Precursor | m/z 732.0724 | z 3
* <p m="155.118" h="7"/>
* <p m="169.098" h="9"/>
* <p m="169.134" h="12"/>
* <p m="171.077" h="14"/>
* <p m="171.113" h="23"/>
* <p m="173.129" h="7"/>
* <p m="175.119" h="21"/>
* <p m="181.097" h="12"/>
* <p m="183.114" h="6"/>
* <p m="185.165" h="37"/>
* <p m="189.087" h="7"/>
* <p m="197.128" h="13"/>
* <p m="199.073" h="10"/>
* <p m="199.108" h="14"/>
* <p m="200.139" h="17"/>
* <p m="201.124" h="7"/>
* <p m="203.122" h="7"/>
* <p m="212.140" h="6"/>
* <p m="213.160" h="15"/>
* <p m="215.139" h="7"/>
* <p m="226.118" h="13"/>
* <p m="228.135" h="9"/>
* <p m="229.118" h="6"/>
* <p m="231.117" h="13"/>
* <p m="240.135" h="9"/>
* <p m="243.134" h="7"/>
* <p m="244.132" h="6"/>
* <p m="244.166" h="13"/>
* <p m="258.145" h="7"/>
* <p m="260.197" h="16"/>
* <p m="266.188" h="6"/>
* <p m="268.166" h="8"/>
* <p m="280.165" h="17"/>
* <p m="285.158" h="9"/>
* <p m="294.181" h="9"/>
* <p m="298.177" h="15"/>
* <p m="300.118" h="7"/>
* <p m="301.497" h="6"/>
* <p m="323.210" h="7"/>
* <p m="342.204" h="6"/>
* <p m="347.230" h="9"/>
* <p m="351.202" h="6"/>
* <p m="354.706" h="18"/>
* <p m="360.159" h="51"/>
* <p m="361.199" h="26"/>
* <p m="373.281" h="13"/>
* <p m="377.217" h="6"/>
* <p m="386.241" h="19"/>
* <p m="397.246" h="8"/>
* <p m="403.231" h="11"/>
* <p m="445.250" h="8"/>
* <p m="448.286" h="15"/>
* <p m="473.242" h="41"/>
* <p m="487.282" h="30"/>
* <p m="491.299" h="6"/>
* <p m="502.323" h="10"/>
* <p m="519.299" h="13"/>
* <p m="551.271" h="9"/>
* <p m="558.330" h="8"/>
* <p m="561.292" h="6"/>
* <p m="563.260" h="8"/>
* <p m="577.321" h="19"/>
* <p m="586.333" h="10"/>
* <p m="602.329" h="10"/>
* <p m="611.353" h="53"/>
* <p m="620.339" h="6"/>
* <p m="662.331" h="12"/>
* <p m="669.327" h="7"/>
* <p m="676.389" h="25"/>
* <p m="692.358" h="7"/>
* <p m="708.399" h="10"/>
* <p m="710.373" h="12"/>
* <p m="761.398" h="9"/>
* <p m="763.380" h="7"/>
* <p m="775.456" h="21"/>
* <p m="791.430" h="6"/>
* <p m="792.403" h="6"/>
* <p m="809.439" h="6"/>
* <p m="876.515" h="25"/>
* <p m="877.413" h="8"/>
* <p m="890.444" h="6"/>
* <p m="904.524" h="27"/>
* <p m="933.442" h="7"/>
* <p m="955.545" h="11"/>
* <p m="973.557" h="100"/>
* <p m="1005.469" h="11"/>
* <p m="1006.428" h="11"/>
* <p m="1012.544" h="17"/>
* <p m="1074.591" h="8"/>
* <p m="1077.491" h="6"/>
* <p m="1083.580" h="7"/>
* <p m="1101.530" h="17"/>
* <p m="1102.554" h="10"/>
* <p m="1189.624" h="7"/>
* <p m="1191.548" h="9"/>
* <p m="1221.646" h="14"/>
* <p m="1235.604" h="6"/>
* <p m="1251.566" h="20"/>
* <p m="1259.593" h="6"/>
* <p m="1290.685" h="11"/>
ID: KVSAPAGPPVTSEPTVVETTVK
Chance of being right: 99%
Mods: none | Molecular formula: C97H164N24O33 | Calculated monoisotopic mass: 2193.1893 Da | Share of listed intensity explained: 39% | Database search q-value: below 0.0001 | Precursor neutral mass: 2193.195 Da | Residues whose order the peaks leave open: K1-A4, P5-G7, S12-E13, E18-T19, T20-K22
Fragment annotation: 973.557 (y9) | 611.353 (b7) | 487.282 (y9++) | 904.524 (b10) | 876.515 (y8) | 676.389 (y6) | 775.456 (y7) | 577.321 (y5) | 386.241 (b4) | 354.706 (b8++) | 298.177 (b3-NH3) | 1221.646 (b13) | 226.118 (internal PAG) | 710.373 (b15++) | 955.545 (y9-H2O) | 403.231 (b9++) | 1290.685 (y12) | 602.329 (b13-H2O++) | 708.399 (b8) | 240.135 (internal APA) | 347.230 (y3) | 294.181 (internal PPV) | 397.246 (internal PTVV) | 1074.591 (b12-H2O) | 258.145 (internal VSA) | 1189.624 (y11) | 809.439 (b17++) | 351.202 (internal GPPV)
Probable co-eluting peptide: AVTGEDEVVDLC(cam)R (2+), giving 171.113 (b2) | 175.119 (y1) | 563.260 (y4) | 662.331 (y5) | 761.398 (y6) | 890.444 (y7) | 1005.469 (y8)

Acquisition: The material is from Streptomyces peucetius subsp. caesius. Enzymatic digestion was performed using trypsin. Measured on Q Exactive HF (HCD).